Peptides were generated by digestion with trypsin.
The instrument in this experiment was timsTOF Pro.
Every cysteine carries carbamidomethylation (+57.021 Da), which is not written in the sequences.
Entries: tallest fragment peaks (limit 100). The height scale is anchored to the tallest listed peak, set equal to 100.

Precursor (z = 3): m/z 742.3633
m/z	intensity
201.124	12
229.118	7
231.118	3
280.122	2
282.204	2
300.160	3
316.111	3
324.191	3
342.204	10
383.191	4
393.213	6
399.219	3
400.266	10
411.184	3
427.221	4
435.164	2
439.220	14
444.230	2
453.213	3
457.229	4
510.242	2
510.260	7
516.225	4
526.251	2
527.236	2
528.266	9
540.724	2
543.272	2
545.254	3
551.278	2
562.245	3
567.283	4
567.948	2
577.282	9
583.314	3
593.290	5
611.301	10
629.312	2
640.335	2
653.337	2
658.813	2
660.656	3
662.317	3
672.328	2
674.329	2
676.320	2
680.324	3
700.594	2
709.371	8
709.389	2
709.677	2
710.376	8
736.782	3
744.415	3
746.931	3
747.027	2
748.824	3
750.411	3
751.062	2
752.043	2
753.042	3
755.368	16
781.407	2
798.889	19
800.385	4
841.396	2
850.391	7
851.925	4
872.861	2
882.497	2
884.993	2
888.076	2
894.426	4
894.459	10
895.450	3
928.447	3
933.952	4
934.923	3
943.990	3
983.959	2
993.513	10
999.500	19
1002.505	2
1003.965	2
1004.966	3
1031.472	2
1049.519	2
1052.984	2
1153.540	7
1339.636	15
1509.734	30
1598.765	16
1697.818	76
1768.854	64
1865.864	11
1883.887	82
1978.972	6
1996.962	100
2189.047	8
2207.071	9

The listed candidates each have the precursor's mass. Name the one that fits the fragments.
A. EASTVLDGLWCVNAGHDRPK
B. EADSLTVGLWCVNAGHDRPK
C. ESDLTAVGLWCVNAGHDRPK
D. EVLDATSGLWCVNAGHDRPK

Answer: D
In terms of matched b and y ions, the counts are 9 for A, 11 for B, 9 for C and 19 for D.

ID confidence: very high, 99%
Fragment ions:
m/z 201.124: a2
m/z 229.118: b2
m/z 324.191: b3-H2O
m/z 342.204: b3
m/z 400.266: y3
m/z 439.220: b4-H2O
m/z 457.229: b4
m/z 510.260: b5-H2O
m/z 528.266: b5
m/z 577.282: y10^2
m/z 611.301: b6-H2O
m/z 629.312: b6
m/z 709.371: y6
m/z 755.368: y13^2
m/z 798.889: y14^2
m/z 894.459: y8
m/z 993.513: y9
m/z 1031.472: b19-NH3^2
m/z 1153.540: y10
m/z 1339.636: y11
m/z 1509.734: y13
m/z 1697.818: y15
m/z 1768.854: y16
m/z 1865.864: y17-H2O
m/z 1883.887: y17
m/z 1978.972: y18-H2O
m/z 1996.962: y18